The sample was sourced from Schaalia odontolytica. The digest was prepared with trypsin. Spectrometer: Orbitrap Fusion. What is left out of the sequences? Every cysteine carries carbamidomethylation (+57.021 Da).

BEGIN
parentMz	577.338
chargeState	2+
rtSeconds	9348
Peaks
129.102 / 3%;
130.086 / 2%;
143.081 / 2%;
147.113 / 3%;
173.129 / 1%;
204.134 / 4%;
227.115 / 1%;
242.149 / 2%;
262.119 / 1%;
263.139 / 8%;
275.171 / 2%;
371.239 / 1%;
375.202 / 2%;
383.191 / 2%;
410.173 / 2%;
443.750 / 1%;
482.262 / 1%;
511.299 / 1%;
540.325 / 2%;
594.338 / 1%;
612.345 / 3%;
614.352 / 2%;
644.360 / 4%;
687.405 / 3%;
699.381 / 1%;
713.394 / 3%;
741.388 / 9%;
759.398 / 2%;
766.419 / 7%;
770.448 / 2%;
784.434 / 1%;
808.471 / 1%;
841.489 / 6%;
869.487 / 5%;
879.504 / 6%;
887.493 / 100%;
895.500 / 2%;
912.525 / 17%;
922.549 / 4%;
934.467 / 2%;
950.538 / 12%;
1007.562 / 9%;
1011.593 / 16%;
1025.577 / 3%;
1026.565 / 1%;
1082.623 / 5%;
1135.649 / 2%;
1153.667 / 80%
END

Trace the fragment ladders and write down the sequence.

Precursor at m/z 577.338 and 2+, hence neutral mass 1152.661 Da.

The y ladder begins at 19.018 (water plus a proton) and is read from the C-terminus:
y1 147.113: +128.095 = K
y2 204.134: +57.021 = G
y3 275.171: +71.037 = A
y(n) 614.352: +339.181 = residues not identified by this step
y(n) 770.448: +156.096 = R
y(n) 841.489: +71.041 = A
y(n) 912.525: +71.036 = A
y(n) 1011.593: +99.068 = V
y(n) 1082.623: +71.030 = A
Final y -> MH+: 71.05 = A

b ladder as read from the N-terminus, with a proton (1.007) as the base:
b2 143.081: +142.074 = maybe A + A
b3 242.149: +99.068 = V
b(n) 540.325: +298.176 = residues not identified by this step
b(n) 766.419: +226.094 = maybe E + P; order not shown
b(n) 879.504: +113.085 = L/I
b(n) 950.538: +71.034 = A
b(n) 1007.562: +57.024 = G
From the end of the b ladder to the whole peptide (MH+, less water): 128.10 = K

Together the steps give AAVAAR{226.094}LAGK, with each open stretch written as its mass. Mass does not tell L from I, so L stands for either.

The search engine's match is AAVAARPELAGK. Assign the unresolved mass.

226.094 = PE (calculated 226.095)
Whole peptide: calculated 1152.662 Da, measured 1152.661.

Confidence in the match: almost certain, 99%
Explained peaks:
y1-H2O: 129.102
y1-NH3: 130.086
b2: 143.081
y1: 147.113
y2: 204.134
b3: 242.149
y3: 275.171
b8-NH3^2+: 375.202
b6: 540.325
y6: 614.352
b8: 766.419
y7: 770.448
y8: 841.489
b9: 879.504
y9-NH3: 895.500
y9: 912.525
a10: 922.549
b10: 950.538
b11: 1007.562
y10: 1011.593
y11: 1082.623
parent: 1153.667